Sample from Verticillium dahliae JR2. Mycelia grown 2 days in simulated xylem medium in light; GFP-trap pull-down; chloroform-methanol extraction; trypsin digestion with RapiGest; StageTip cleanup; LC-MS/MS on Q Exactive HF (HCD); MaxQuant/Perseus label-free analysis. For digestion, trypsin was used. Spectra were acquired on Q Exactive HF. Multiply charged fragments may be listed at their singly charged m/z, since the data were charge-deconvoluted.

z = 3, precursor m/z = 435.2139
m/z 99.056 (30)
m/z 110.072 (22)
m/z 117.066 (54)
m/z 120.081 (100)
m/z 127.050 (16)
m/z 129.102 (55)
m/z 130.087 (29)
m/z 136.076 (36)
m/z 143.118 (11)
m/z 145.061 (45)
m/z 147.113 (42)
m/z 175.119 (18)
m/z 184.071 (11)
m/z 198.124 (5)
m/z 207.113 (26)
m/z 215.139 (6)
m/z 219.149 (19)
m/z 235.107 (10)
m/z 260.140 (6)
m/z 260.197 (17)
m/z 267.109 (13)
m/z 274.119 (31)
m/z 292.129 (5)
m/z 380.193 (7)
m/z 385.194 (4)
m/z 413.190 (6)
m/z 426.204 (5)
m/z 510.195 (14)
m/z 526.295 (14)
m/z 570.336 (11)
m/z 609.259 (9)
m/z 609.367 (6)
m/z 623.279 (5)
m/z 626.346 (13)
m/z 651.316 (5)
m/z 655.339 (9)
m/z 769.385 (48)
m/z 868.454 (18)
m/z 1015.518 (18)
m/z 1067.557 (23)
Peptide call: GSGSFVNEHEIK
Estimated confidence: very high, 99%
Modified residues: none
Elemental formula: C56H86N16O20
Error: -0.4 ppm
Matched intensity: 74%
Bond coverage: 8 of 11
From protein: Dihydrolipoyl dehydrogenase (BJF96_g10033, A0A2J8D0L6)
Position in protein: 153-164
Organism: Verticillium dahliae
Measured neutral mass: 1302.620 Da
Peak identities:
ion	m/z
imm(F)	120.081
y1-H2O	129.102
a2	117.066
y6	769.385
b2	145.061
y1	147.113
int GSF-H2O	274.119
y1-NH3	130.087
int SF-CO	207.113
imm(H)	110.072
y7	868.454
y8	1015.518
y2	260.197
b2-H2O	127.050
int NEHE	510.195
y4	526.295
int EH	267.109
b3-H2O	184.071
int SF	235.107
y5	655.339
int HEI	380.193
int GSF	292.129
y6 2+	385.194